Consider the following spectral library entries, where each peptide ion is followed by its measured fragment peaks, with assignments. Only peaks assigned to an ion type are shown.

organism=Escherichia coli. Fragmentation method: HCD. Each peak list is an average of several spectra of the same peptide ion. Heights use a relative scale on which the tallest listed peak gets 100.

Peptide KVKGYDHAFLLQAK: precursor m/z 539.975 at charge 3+
120.082 72 imm(F)
129.103 100 y1-H2O+
130.087 16 y1-NH3+
147.114 22 y1+
218.152 18 y2+
414.724 8 b7++
450.242 10 b8++
459.296 7 y4+
580.321 8 b10++
631.835 11 y11++
695.884 21 y12++
719.451 19 y6+
745.421 10 y13++
790.488 11 y7+
Est. probability: 99%

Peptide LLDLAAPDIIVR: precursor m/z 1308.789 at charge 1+
112.087 2 imm(R-NH3)
175.119 54 y1+
213.088 2 PD internal
227.177 2 b2+
274.188 7 y2+
326.170 16 PDI internal
387.275 10 y3+
413.243 7 LDLA internal
439.257 12 PDII internal
500.355 83 y4+
526.322 7 b5+
538.328 3 PDIIV internal
597.369 11 b6+
695.409 13 y6-NH3+
712.441 11 y6+
766.441 3 y7-NH3+
783.471 4 y7+
854.519 4 y8+
967.592 100 y9+
1035.622 2 b10+
1082.621 4 y10+
1290.772 8 p-H2O+
Est. probability: 99%

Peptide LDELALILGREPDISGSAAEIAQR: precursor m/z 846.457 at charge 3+
101.071 10 imm(Q)
175.119 19 y1+
201.123 13 a2+
213.087 11 PD internal
229.118 30 b2+
245.077 11 DE internal
358.161 52 b3+
374.212 12 y3+
429.199 32 DELA internal
471.244 15 b4+
487.304 22 y4+
524.274 8 b5-H2O+
542.282 34 b5+
616.343 18 y5+
655.367 37 b6+
687.378 32 y6+
758.415 21 y7+
768.452 20 b7+
800.408 15 y15++
828.917 100 y16++
885.459 89 y17++
902.467 30 y9+
942.003 80 y18++
989.503 45 y10+
998.545 70 y19++
1034.062 52 y20++
1090.609 13 y21++
1102.581 16 y11+
1223.694 15 b11+
1435.773 9 b13+
Est. probability: 99%

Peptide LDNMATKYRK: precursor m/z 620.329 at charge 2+
86.097 100 imm(L/I)
87.056 28 imm(N)
104.053 14 imm(M)
129.102 68 y1-H2O+
130.086 11 y1-NH3+
136.076 15 imm(Y)
147.113 24 y1+
201.123 25 a2+
218.096 14 NM-CO internal
229.118 43 b2+
230.077 15 DN internal
246.091 14 NM internal
303.214 14 y2+
317.128 8 NMA internal
343.161 80 b3+
361.117 8 DNM internal
383.732 6 y6++
432.155 9 DNMA internal
449.252 18 y7++
466.277 52 y3+
474.204 9 b4+
497.762 20 y8-NH3++
506.274 80 y8++
547.277 14 b9++
555.276 12 y9-NH3++
563.787 51 y9++
594.372 34 y4+
611.328 21 p-H2O++
611.820 33 p-NH3++
695.419 68 y5+
749.432 7 y6-NH3+
766.456 92 y6+
897.496 29 y7+
1011.539 30 y8+
1126.563 17 y9+
Est. probability: 99%